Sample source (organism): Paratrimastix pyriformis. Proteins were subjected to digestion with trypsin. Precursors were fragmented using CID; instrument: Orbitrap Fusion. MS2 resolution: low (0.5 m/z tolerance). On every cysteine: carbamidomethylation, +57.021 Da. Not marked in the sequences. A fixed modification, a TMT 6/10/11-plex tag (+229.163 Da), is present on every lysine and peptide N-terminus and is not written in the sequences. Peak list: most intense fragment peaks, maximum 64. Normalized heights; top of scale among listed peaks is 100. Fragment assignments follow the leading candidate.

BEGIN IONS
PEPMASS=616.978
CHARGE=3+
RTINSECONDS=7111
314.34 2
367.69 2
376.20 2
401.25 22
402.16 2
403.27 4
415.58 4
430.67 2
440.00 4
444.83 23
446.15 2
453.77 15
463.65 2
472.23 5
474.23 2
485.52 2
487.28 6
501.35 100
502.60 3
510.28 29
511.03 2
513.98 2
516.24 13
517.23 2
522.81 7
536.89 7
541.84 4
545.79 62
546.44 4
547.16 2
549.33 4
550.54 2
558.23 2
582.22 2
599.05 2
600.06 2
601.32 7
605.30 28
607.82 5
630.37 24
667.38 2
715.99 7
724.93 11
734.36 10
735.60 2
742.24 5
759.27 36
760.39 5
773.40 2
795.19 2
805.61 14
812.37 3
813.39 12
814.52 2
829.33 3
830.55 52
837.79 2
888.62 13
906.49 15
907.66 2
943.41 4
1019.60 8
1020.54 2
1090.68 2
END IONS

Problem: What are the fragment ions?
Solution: 401.25 -> y3+ +PER, 516.24 -> y4+ +D, 630.37 -> y5+ +N, 759.27 -> y6+ +E, 830.55 -> y7+ +A, 943.41 -> y8+ +L, 472.23 -> y8++, 522.81 -> y9++ +T, 474.23 -> b2+ +DE, 734.36 -> b4+ +FL, 805.61 -> b5+ +A, 906.49 -> b6+ +T, 453.77 -> b6++, 1019.60 -> b7+ +L, 510.28 -> b7++, 1090.68 -> b8+ +A, 545.79 -> b8++, 667.38 -> b10++ +EN, 724.93 -> b11++ +D, 812.37 -> y7-H2O+, 813.39 -> y7-NH3+, 888.62 -> b6-H2O+, 501.35 -> b7-H2O++, 536.89 -> b8-H2O++, 715.99 -> b11-H2O++, 402.16 -> y3+ 13C, 517.23 -> y4+ 13C, 760.39 -> y6+ 13C, 814.52 -> y7-NH3+ 13C, 907.66 -> b6+ 13C, 1020.54 -> b7+ 13C

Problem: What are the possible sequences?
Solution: DEFLATLAENDPER (confidence 99%)

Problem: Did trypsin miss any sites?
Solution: No missed sites.

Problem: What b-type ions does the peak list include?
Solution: b2, b4, b5, b6, b7, b8, b10 and b11.

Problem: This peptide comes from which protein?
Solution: Hydrogenase-like Nar1 protein (PAPYR_8084, A0ABQ8UGR6), residues 68 to 81.

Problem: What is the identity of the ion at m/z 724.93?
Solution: At m/z 724.93 the ion is b11++, which denotes the first 11 residues (DEFLATLAEND), charge 2+.